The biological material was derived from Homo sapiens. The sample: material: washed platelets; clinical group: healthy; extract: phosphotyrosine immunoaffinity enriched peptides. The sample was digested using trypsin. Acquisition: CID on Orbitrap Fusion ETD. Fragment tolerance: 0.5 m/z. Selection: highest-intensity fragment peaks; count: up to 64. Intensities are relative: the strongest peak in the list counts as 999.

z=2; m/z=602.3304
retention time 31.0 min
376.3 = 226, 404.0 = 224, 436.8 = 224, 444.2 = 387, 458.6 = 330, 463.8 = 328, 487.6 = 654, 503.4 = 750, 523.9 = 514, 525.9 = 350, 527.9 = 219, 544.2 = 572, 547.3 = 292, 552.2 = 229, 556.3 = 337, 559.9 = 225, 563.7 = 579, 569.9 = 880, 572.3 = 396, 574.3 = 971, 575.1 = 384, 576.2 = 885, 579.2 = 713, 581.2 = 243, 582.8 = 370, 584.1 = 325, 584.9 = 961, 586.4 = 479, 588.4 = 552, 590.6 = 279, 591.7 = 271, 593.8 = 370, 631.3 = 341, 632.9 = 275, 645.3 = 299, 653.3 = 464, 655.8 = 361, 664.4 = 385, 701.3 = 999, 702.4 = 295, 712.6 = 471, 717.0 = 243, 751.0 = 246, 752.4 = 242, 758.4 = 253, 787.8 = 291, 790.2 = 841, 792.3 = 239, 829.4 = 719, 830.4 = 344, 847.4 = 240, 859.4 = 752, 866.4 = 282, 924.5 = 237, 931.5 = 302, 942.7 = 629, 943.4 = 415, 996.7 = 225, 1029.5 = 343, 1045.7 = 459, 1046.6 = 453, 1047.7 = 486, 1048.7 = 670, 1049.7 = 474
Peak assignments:
* 503.4 = y4
* 859.4 = y7
* 444.2 = b2
* 572.3 = b3
* 701.3 = b4
* 829.4 = b5
* 1029.5 = b7
* 924.5 = b6-H2O
* 702.4 = b4 13C
* 830.4 = b5 13C
Suggested sequence: [TMT6plex]-DVQEQLSR
Probability: 85%
Other possibilities: another sequence or form (prob. 15%)
Modifications: a TMT 6/10/11-plex tag on the N-terminus; Precursor error: +0.4 ppm; Share of listed intensity explained: 19%; Backbone bonds with an ion: 6 of 7; Protein match: Rho-associated protein kinase 2 (ROCK2, O75116); Protein positions: 998-1005; Precursor neutral mass: 1202.646 Da